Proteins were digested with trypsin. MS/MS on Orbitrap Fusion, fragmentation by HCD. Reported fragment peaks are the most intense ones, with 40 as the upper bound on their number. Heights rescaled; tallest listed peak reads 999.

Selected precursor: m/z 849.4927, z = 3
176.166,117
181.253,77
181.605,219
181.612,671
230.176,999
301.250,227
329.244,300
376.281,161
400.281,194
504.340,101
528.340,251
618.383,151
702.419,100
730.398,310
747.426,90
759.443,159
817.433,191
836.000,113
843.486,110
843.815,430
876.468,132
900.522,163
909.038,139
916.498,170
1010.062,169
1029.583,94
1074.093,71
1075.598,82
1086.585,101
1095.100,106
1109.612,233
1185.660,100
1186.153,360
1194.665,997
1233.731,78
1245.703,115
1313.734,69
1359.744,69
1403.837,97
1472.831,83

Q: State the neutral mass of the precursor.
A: 2545.456 Da = 3 × (m/z − 1.00728).

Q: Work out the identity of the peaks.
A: {"y1 +K[+229.1629]": 376.281, "y2 +Q": 504.340, "y3 +N": 618.383, "y4 +E": 747.426, "y5 +E": 876.468, "y6 +K[+229.1629]": 1233.731, "y8 +GL": 1403.837, "y8^2": 702.419, "y9^2 +N": 759.443, "y12^2 +SVI": 909.038, "y14^2 +SD": 1010.062, "y15^2 +Q": 1074.093, "y16^2 +A": 1109.612, "b1 +[+229.1629]-V": 329.244, "b2 +A": 400.281, "b3 +Q": 528.340, "b5 +SD": 730.398, "b6 +S": 817.433, "b7 +V": 916.498, "b8 +I": 1029.583, "b11 +NGL": 1313.734, "b12^2 +K[+229.1629]": 836.000, "b13^2 +E": 900.522, "a1": 301.250, "precursor-H2O^3": 843.486, "precursor-NH3^3": 843.815}

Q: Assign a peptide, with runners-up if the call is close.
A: [+229.1629]-VAQSDSVINGLK[+229.1629]EENQK[+229.1629]
Probability correct: 99%

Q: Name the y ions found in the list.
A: y1, y2, y3, y4, y5, y6, y8, y9, y12, y14, y15 and y16.

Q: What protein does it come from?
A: Uncharacterized protein YgiM (ygiM, P0ADU0), residues 127 to 143.

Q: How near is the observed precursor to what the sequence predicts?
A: Theoretical m/z 849.4846; mass error +9.5 ppm.